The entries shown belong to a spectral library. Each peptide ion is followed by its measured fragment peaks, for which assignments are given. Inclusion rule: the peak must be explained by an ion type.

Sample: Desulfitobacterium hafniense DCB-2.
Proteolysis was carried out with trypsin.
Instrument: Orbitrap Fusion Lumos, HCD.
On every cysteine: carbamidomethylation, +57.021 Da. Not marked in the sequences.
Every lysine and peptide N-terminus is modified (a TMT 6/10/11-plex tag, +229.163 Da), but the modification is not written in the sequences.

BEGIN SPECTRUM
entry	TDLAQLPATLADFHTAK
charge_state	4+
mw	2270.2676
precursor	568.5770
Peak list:
101.071[0.07] (immonium Q)
110.072[0.35] (immonium H)
120.081[0.16] (immonium F)
230.171[0.33] (cleaved tag)
270.146[0.27] (int. PAT)
286.178[0.10] (int. ATL)
376.277[0.28] (y(1))
416.749[0.12] (y(5) 2+)
446.247[0.58] (b(2))
447.316[0.26] (y(2))
548.363[0.55] (y(3))
559.333[0.55] (b(3))
630.370[0.63] (b(4))
652.362[0.12] (y(10) 2+)
685.424[0.18] (y(4))
700.893[0.23] (y(11) 2+)
730.433[0.21] (a(5))
758.428[1.00] (b(5))
947.518[0.17] (y(6))
END SPECTRUM
Conf.: 99%

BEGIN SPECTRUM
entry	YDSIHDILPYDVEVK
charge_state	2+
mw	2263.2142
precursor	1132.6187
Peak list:
136.076[0.50] (immonium Y)
230.171[1.00] (cleaved tag)
366.179[0.21] (int. IHD)
376.151[0.27] (int. PYD)
376.278[0.60] (y(1))
475.348[0.22] (y(2))
508.263[0.67] (b(2))
595.295[0.57] (b(3))
680.384[0.22] (a(4))
703.458[0.15] (y(4))
708.379[0.33] (b(4))
960.466[1.00] (b(6))
1073.552[0.18] (b(7))
1074.553[0.22] (b(7) isotope)
1078.602[0.26] (y(7))
1079.603[0.34] (y(7) isotope)
1186.630[0.21] (b(8))
END SPECTRUM
Conf.: 99%

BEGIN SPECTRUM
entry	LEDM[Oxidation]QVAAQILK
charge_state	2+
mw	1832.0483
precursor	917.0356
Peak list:
200.103[0.04] (int. AQ)
230.171[1.00] (cleaved tag)
271.141[0.06] (int. AAQ)
315.260[0.24] (a(1))
343.256[0.29] (b(1))
376.277[0.60] (y(1))
444.304[0.12] (a(2))
472.299[0.30] (b(2))
489.362[0.48] (y(2))
559.331[0.20] (a(3))
587.326[0.91] (b(3))
602.446[0.26] (y(3))
670.363[0.21] (b(4)-CH4SO)
713.479[0.06] (y(4)-NH3)
730.506[0.19] (y(4))
734.362[0.06] (b(4))
798.423[0.64] (b(5)-CH4SO)
801.542[0.28] (y(5))
834.426[0.05] (a(5))
862.421[0.14] (b(5))
872.580[0.38] (y(6))
885.036[0.89] (prec-CH4SO 2+)
897.491[0.43] (b(6)-CH4SO)
933.494[0.04] (a(6))
961.489[0.08] (b(6))
968.529[0.46] (b(7)-CH4SO)
971.649[0.16] (y(7))
1032.527[0.09] (b(7))
1039.566[0.35] (b(8)-CH4SO)
1082.681[0.09] (y(8)-NH3)
1099.707[0.11] (y(8))
1103.565[0.06] (b(8))
1167.625[0.38] (b(9)-CH4SO)
1182.745[0.17] (y(9)-CH4SO)
1231.623[0.07] (b(9))
1280.710[0.15] (b(10)-CH4SO)
1297.771[0.08] (y(10)-CH4SO)
1393.794[0.07] (b(11)-CH4SO)
1426.814[0.08] (y(11)-CH4SO)
END SPECTRUM
Conf.: 99%

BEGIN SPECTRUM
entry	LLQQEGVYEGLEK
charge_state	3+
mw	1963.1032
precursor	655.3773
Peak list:
101.071[0.05] (immonium Q)
102.055[0.05] (immonium E)
136.076[0.62] (immonium Y)
169.061[0.03] (int. EG-H2O)
187.072[0.04] (int. EG)
230.171[0.31] (cleaved tag)
240.099[0.05] (int. QE-H2O)
258.109[0.05] (int. QE)
265.119[0.14] (int. YE-CO)
293.114[0.15] (int. YE)
315.131[0.06] (int. QEG)
315.260[0.08] (a(1))
343.256[0.22] (b(1))
350.136[0.10] (int. YEG)
376.277[0.48] (y(1))
428.345[0.03] (a(2))
456.340[0.37] (b(2))
487.310[0.10] (y(2)-H2O)
505.321[0.64] (y(2))
556.404[0.06] (a(3))
584.399[0.49] (b(3))
618.405[0.15] (y(3))
657.417[0.03] (y(4)-H2O)
675.427[0.72] (y(4))
684.463[0.05] (a(4))
695.432[0.02] (b(4)-NH3)
712.458[0.29] (b(4))
786.459[0.09] (y(5)-H2O)
804.469[0.26] (y(5))
813.506[0.06] (a(5))
841.501[0.29] (b(5))
870.528[0.02] (a(6))
881.498[0.06] (b(6)-NH3)
898.523[1.00] (b(6))
967.533[0.24] (y(6))
969.596[0.23] (a(7))
979.580[0.02] (b(7)-H2O)
980.570[0.03] (b(7)-NH3)
997.591[0.45] (b(7))
1123.624[0.02] (y(8))
1160.654[0.05] (b(8))
1346.719[0.04] (b(10))
1347.723[0.04] (b(10) isotope)
END SPECTRUM
Conf.: 99%

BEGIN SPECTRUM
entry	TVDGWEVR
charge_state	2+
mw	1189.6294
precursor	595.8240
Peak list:
102.055[0.11] (immonium E)
158.093[0.25] (y(1)-NH3)
159.092[0.39] (immonium W)
175.120[0.91] (y(1))
230.171[0.93] (cleaved tag)
244.109[0.14] (int. GW)
257.162[0.22] (y(2)-NH3)
274.188[0.80] (y(2))
303.224[0.13] (a(1))
331.219[0.26] (b(1))
373.152[0.07] (int. GWE)
402.292[0.07] (a(2))
430.288[0.15] (b(2))
545.315[0.59] (b(3))
589.311[0.06] (y(4))
602.337[0.41] (b(4))
646.333[1.00] (y(5))
760.420[0.35] (a(5))
761.359[0.11] (y(6))
788.414[0.30] (b(5))
860.428[0.14] (y(7))
889.464[0.12] (a(6))
917.459[0.56] (b(6))
END SPECTRUM
Conf.: 99%